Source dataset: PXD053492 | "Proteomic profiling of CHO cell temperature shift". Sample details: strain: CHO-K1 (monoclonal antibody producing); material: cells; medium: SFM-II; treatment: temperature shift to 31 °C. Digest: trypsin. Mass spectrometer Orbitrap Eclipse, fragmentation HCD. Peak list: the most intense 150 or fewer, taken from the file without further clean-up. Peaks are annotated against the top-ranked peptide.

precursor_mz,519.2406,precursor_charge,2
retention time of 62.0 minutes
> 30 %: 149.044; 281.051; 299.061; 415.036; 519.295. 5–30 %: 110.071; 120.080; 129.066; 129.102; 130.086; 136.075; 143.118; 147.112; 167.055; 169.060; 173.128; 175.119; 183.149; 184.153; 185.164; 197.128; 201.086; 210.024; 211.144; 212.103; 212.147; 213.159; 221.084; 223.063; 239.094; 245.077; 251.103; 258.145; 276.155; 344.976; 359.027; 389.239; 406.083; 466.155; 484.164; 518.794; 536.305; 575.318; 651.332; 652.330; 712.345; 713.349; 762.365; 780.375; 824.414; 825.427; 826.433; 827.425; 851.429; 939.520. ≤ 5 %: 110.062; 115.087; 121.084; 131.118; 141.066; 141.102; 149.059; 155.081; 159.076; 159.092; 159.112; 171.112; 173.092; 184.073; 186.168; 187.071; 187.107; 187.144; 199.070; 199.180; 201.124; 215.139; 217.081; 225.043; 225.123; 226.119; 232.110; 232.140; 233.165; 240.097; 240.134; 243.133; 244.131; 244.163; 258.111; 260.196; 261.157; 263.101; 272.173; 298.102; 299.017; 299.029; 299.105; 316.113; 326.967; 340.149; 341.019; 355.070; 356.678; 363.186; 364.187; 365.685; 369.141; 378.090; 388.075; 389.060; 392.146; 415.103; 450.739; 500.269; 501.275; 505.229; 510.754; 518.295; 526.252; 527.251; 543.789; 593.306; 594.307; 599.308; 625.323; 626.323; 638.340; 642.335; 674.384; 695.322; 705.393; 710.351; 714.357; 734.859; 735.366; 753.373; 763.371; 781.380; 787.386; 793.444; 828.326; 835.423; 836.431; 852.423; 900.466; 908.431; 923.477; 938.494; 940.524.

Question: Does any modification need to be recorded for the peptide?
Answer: No modification to report.

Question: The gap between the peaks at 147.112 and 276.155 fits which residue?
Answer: The step is 129.043; glutamate (E) has residue mass 129.043 and matches it.

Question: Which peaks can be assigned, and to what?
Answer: [(147.11, "y(1) +K"), (276.16, "y(2) +E"), (389.24, "y(3) +L"), (536.31, "y(4) +F"), (651.33, "y(5) +D"), (780.38, "y(6) +E"), (908.43, "y(8) +GA"), (187.07, "b(2) +EG"), (258.11, "b(3) +A"), (129.10, "y(1)-H2O"), (130.09, "y(1)-NH3"), (258.15, "y(2)-H2O"), (518.30, "y(4)-H2O"), (762.37, "y(6)-H2O"), (169.06, "b(2)-H2O"), (369.14, "b(4)-H2O"), (484.16, "b(5)-H2O"), (159.08, "a(2)"), (120.08, "immonium F"), (121.08, "immonium F 13C"), (652.33, "y(5) 13C"), (763.37, "y(6)-H2O 13C"), (781.38, "y(6) 13C")]

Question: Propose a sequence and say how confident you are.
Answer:
* EGAEDFLEK [99%]

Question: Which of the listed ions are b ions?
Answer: b2 and b3.

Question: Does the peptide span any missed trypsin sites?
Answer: None present.

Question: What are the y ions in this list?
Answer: y1, y2, y3, y4, y5, y6 and y8.

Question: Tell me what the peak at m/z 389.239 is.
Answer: That peak, m/z 389.239, is y(3): the last 3 residues (LEK), charge 1+.